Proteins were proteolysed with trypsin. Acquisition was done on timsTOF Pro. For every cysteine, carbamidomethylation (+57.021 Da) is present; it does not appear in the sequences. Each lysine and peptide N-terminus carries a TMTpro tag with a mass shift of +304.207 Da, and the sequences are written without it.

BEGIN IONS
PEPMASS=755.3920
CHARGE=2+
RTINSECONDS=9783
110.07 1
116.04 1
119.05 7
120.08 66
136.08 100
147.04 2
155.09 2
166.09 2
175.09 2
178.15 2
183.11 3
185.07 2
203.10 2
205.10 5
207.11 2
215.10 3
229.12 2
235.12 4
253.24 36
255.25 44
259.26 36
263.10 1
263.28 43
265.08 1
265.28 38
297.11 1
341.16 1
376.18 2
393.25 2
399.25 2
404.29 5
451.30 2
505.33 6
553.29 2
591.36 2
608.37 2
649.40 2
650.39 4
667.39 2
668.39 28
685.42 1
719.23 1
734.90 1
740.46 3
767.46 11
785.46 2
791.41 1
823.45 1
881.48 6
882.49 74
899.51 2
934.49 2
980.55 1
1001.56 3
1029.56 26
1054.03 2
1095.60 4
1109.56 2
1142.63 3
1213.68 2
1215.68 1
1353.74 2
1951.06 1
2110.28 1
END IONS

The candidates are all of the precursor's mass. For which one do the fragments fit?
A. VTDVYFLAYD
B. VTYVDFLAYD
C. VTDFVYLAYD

Pick B, VTYVDFLAYD. The b and y ion matches total 7 for A, 9 for B and 6 for C.

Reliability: almost certain, 99%
Explained peaks: y2 at 297.11, b1 at 404.29, b2 at 505.33, b3 at 668.39, b4 at 767.46, b5 at 882.49, b6 at 1029.56, b7 at 1142.63, b8 at 1213.68, b3-H2O at 650.39, a6 at 1001.56, internal VD at 215.10, internal DF at 263.10, internal DFL at 376.18, imm. F at 120.08, imm. Y at 136.08